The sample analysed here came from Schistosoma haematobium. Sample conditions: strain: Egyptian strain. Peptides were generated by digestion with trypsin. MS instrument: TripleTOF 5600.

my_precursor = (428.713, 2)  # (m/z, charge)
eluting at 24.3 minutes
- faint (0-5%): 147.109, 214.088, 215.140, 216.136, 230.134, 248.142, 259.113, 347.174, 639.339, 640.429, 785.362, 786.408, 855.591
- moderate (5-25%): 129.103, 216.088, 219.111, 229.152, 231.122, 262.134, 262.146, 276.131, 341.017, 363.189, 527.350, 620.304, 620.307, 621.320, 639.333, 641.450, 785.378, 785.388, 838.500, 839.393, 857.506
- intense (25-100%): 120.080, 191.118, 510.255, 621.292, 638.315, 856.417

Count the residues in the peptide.
The peptide has 7 residues.

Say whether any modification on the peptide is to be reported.
None to report.

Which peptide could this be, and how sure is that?
AFQFTDK
P(correct): 98%

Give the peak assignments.
363.19,y3
510.26,y4
638.32,y5
785.38,y6
219.11,b2
347.17,b3
129.10,y1-H2O
620.30,y5-H2O
621.29,y5-NH3
191.12,a2
856.42,parent
120.08,imm F

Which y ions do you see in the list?
y3, y4, y5 and y6.

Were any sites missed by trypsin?
Zero.

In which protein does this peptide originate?
Thioredoxin peroxidase (PRDX3_1, A0A095A0V3), residues 182 to 188.